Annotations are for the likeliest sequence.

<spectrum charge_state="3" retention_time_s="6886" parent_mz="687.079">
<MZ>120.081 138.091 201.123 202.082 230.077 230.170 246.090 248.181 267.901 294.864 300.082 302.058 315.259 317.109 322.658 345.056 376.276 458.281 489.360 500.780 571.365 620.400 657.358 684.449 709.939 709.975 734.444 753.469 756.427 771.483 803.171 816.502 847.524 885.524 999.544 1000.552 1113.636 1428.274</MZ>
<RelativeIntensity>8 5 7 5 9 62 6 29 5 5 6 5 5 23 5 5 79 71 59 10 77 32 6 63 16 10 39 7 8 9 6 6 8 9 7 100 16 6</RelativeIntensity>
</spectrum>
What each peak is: y1 +K[TMT6plex] 376.28, y2 +L 489.36, y3 +M 620.40, y4 +N 734.44, y5 +I 847.52, b2 +[TMT6plex]-LD 458.28, b3 +I 571.37, b4 +L 684.45, b5 +S 771.48, b6 +N 885.52, b7 +D 1000.55, b8 +L 1113.64, b5-H2O 753.47, a1 315.26, int(LS) 201.12, int(SN) 202.08, int(ND) 230.08, int(NM) 246.09, int(SND) 317.11, cleaved tag 230.17
ID: [TMT6plex]-LDILSNDLVINMLK[TMT6plex] [very high, 99%]
Elemental formula: C87[13C]8H165N19[15N]2O26S
Calculated monoisotopic mass: 2058.2164 Da
Explained intensity: 82%
Bonds covered: 12 of 13
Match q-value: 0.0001
Precursor neutral mass: 2058.215 Da

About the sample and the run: This one is from Mus musculus. Conditions of this sample: material: liver. enzyme=trypsin. Mass spectrometer: Q Exactive HF.